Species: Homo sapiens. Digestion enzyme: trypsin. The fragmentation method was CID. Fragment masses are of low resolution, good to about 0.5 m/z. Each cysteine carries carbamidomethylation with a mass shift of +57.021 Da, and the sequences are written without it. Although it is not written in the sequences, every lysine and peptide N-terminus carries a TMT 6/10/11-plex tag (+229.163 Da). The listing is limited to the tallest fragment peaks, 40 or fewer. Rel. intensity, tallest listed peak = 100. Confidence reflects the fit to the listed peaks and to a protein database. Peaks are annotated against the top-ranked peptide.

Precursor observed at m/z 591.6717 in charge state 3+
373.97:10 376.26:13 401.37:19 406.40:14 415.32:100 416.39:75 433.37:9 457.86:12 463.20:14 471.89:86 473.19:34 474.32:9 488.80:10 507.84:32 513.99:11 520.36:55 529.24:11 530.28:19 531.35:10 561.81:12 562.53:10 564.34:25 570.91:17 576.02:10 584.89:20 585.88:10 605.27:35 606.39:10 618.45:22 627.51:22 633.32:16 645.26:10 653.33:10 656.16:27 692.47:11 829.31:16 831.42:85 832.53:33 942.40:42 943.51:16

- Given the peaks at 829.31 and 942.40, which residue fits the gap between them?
  Gap: 113.09 | Match: leucine or isoleucine (L/I) | Residue mass: 113.08

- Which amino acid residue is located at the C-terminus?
  Lysine (K)

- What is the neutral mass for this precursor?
  Taking the proton mass 1.00728 off the m/z and then multiplying by 3 gives 1771.993 Da.

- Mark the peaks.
  - y1, 376.26
- y2, 463.20
- y4, 633.32
- y6, 831.42
- y7++, 473.19
- y9++, 584.89
- b3, 605.27
- b5, 829.31
- b5++, 415.32
- b6, 942.40
- b6++, 471.89
- b8++, 570.91
- b9++, 627.51
- b8-H2O++, 561.81
- b9-H2O++, 618.45
- b7++ or y3, 520.36
- b3 M+1, 606.39
- y6 M+1, 832.53
- b6 M+1, 943.51

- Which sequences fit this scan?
  YPDSHLPTLGSK
Match confidence: 0.99

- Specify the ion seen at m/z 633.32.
  The peak at m/z 633.32 belongs to y4, i.e. the last 4 residues (LGSK), charge 1+.

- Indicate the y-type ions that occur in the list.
  y1, y2, y4, y6, y7 and y9.

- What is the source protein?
  Sickle tail protein homolog (KIAA1217, Q5T5P2), residues 458 to 469.